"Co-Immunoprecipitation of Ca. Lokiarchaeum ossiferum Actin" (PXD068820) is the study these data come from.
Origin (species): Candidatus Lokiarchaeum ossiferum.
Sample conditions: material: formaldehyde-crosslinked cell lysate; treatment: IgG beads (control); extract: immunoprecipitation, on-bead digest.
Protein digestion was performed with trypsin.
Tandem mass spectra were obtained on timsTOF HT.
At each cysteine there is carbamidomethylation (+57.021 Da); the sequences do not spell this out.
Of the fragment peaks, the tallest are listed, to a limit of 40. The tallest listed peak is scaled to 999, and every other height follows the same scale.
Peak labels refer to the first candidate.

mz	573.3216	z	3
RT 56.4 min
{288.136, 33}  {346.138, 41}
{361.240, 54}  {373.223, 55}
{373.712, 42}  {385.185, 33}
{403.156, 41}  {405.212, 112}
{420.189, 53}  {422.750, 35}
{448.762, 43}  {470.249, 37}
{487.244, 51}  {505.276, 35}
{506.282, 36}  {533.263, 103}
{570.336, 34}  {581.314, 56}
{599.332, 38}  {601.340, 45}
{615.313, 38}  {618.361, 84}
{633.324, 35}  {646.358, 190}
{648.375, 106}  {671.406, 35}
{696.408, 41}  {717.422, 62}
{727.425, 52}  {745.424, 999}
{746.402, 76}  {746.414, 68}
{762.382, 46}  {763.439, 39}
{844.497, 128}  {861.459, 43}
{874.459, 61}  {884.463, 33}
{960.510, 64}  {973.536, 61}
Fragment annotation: b7 745.42 | b6 646.36 | y8 844.50 | b3 405.21 | y6 648.38 | b5 533.26 | a6 618.36 | b8 874.46 | b9 973.54 | y7^2 373.22 | y3 361.24 | int QYAG 420.19 | b7-18 727.43 | a5 505.28 | y8^2 422.75 | int MGV 288.14
Sequence: IQYAGLVEVPMGVTIK
Assignment confidence: very high, 99%
Monoisotopic mass: 1716.9484 Da; Error: -3.2 ppm; Intensity explained: 67%; Bond coverage: 8 of 15; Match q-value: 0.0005; From protein: 4Fe-4S ferredoxin-type domain-containing protein (NEF87_001208, A0ABY6HN34); Location: 399-414; Protein's organism: Candidatus Lokiarchaeum; Neutral mass: 1716.943 Da; Residues the ladder does not order: I1-Y3, A4-G5, M11-V13, T14-K16